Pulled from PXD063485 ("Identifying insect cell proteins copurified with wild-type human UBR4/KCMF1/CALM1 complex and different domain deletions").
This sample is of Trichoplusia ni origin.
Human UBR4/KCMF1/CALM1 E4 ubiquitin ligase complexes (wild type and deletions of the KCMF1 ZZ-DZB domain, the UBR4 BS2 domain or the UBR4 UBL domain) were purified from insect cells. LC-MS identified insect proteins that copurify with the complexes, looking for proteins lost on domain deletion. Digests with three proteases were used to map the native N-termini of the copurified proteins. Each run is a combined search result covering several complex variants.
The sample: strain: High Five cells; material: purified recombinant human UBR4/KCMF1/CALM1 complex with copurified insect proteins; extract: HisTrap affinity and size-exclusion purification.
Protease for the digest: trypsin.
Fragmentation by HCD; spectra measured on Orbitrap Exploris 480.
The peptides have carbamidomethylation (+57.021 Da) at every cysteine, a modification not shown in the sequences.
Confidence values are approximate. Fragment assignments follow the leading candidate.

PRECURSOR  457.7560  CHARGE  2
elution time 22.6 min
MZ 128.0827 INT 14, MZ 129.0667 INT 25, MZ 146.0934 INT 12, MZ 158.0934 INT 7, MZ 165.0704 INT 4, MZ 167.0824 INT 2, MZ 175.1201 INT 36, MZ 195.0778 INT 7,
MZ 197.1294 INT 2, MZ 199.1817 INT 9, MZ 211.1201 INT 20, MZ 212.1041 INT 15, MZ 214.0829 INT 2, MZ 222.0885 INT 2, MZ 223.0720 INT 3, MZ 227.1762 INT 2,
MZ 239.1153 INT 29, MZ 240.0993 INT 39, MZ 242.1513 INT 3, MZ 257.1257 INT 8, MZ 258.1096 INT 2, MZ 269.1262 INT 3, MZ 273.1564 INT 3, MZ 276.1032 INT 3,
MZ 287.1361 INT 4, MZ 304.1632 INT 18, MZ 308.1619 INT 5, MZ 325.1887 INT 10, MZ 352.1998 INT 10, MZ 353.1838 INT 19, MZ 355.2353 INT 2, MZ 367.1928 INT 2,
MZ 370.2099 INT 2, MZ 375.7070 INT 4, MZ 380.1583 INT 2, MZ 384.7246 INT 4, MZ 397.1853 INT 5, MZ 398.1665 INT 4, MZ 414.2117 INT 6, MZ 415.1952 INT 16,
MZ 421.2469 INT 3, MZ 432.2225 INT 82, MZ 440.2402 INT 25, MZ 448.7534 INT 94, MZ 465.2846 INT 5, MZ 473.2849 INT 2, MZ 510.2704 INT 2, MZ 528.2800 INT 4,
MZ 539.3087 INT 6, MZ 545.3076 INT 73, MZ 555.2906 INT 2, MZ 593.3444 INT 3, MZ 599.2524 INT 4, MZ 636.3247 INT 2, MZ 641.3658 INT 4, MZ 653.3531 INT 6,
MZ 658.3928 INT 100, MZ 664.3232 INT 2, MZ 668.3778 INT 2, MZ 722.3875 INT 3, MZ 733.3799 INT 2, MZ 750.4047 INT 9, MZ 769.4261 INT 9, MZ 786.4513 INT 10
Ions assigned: [(175.1201, "y1"), (304.1632, "y2"), (432.2225, "y3"), (545.3076, "y4"), (273.1564, "y4^2"), (658.3928, "y5"), (786.4513, "y6"), (257.1257, "b2"), (370.2099, "b3"), (158.0934, "y1-17"), (287.1361, "y2-17"), (414.2117, "y3-18"), (415.1952, "y3-17"), (528.2800, "y4-17"), (641.3658, "y5-17"), (769.4261, "y6-17"), (384.7246, "y6-18^2"), (239.1153, "b2-18"), (240.0993, "b2-17"), (352.1998, "b3-18"), (353.1838, "b3-17"), (465.2846, "b4-18"), (593.3444, "b5-18"), (722.3875, "b6-18"), (448.7534, "parent-18^2"), (199.1817, "internal LI-28"), (227.1762, "internal LI"), (242.1513, "internal QL"), (258.1096, "internal QE"), (355.2353, "internal QLI")]
Candidate peptides:
1. QQLIQER [99%]
Modified residues: none
Formula: C38H67N13O13
Mass error: -0.7 ppm
Explained intensity: 74%
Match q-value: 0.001
Protein match: SWI/SNF complex subunit SMARCC2 (LOC113499562, A0A7E5W5W6)
Location: 881-887
Precursor neutral mass: 913.497 Da
Residues whose order the peaks leave open: none